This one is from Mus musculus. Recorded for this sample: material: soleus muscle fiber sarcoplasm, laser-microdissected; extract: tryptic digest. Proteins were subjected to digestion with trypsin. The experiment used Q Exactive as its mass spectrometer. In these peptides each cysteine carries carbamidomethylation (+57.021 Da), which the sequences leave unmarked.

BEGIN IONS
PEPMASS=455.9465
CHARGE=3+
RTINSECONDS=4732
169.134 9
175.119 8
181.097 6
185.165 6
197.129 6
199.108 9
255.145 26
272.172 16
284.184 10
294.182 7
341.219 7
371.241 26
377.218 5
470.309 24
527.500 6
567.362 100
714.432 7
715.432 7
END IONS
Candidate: VLQPTIFPVVPR
Confidence: 0.99
Precursor error: -0.2 ppm
Explained intensity: 91%
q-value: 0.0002
Measured neutral mass: 1364.818 Da
Residues whose order the peaks leave open: V1-Q3, P4-I6
Fragment ions: y5 567.362, y3 371.241, y2-17 255.145, y4 470.309, y2 272.172, y5(2+) 284.184, internal PT 199.108, internal PV-28 169.134, y1 175.119, y6 714.432, b3 341.219, internal PT-18 181.097, internal PV 197.129, a2 185.165